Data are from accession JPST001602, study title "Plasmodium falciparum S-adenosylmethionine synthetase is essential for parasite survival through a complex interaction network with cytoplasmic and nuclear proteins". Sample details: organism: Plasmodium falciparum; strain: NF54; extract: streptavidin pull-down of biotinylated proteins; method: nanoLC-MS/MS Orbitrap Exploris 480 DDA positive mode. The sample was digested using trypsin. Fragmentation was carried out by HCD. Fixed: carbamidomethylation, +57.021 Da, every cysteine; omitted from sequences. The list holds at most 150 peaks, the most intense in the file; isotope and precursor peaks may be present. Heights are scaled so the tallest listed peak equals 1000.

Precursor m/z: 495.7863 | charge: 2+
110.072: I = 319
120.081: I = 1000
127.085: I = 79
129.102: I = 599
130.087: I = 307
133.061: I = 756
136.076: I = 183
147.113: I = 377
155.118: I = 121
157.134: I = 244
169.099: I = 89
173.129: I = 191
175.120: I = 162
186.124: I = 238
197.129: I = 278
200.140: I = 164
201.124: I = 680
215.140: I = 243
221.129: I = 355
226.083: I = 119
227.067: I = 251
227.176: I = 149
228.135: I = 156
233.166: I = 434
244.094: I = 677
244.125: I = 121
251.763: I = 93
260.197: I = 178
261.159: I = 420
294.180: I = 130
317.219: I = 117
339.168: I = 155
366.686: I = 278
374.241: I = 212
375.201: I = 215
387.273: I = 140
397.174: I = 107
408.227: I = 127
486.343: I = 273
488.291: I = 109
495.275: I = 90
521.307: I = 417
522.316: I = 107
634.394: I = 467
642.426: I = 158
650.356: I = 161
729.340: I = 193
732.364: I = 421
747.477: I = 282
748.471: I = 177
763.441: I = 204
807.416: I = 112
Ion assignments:
mz,ion
147.113,y1 +K
260.197,y2 +L
374.241,y3 +N
521.307,y4 +F
261.159,y4++
634.394,y5 +L
747.477,y6 +I
244.094,b2 +DQ
129.102,y1-H2O
130.087,y1-NH3
226.083,b2-H2O
227.067,b2-NH3
339.168,b3-H2O
375.201,internal LFN
488.291,internal ILFN
120.081,immonium F
Top candidate: DQILFNLK, probability 0.99
Elemental formula: C46H75N11O13
Calculated monoisotopic mass: 989.5546 Da
Precursor error: +3.5 ppm
Intensity explained: 42%
Bond coverage: 6 of 7
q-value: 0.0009
Observed mass: 989.558 Da
Order taken from the database: D1-Q2